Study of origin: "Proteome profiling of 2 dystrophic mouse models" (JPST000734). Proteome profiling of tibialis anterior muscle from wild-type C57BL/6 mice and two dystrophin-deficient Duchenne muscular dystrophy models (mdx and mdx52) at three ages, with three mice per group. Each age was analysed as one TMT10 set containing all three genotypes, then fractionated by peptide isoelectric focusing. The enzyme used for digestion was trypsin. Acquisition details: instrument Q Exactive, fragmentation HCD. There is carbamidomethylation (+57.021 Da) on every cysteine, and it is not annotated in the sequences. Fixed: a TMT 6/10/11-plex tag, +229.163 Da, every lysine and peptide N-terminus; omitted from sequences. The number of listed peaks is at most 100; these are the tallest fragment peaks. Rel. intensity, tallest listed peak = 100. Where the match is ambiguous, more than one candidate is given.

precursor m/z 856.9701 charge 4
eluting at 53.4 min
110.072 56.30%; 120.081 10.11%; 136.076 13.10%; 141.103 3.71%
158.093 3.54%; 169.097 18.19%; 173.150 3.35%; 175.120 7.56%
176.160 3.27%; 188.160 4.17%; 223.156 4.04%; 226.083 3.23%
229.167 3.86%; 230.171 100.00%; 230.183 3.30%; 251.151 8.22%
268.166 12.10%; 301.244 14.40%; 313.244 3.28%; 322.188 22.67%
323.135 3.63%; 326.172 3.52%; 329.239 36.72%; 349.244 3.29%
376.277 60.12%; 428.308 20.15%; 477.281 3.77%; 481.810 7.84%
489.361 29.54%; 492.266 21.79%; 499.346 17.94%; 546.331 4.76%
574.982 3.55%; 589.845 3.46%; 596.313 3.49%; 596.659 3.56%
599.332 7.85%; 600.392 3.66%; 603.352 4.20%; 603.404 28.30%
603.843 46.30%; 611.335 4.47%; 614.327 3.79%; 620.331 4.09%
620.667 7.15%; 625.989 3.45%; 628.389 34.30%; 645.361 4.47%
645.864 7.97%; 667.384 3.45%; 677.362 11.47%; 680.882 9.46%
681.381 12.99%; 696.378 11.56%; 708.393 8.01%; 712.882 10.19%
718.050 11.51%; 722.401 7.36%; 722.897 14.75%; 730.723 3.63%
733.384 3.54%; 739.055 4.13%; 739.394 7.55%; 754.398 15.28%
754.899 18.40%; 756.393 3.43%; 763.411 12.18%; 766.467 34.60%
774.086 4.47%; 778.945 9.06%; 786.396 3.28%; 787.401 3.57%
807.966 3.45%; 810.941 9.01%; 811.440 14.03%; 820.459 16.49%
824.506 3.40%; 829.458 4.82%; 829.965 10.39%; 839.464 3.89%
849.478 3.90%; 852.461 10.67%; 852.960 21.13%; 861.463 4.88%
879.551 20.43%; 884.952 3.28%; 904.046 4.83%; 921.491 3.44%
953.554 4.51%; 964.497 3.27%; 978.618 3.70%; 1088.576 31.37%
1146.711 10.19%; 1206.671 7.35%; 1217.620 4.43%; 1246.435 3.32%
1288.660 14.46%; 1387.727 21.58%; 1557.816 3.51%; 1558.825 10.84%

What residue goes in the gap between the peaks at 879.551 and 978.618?
Measured gap 99.067 versus residue mass 99.068: a match to valine (V).

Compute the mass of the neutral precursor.
3423.851 Da, which is the difference m/z − 1.00728 multiplied by 4.

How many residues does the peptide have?
Peptide length = 23 residues.

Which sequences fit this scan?
1. FDKIEDM[Oxidation]AM[Oxidation]LTHLNEPAVLYNLK 99%

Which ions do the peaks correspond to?
110.072 immonium H, 120.081 immonium F, 136.076 immonium Y, 230.171 whole tag, 268.166 internal-PAV, 349.244 a1, 376.277 y1, 481.810 b4++, 489.361 y2, 492.266 b2, 546.331 b5++, 600.392 internal-KIE, 603.404 y3, 603.843 b6++, 677.362 b7++, 712.882 b8++, 766.467 y4, 786.396 b9++, 852.461 parent-H2O++++, 879.551 y5, 884.952 b11-NH3++, 978.618 y6, 1146.711 y8, 1206.671 b6, 1288.660 y20++

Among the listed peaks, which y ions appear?
y1, y2, y3, y4, y5, y6, y8 and y20.

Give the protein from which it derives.
Myosin-3 (Myh3, P13541), residues 85 to 107.

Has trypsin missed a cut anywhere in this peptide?
1, located after K3.

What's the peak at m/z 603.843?
Identity of m/z 603.843: b6++ - the first 6 residues (FDKIED), charge 2+.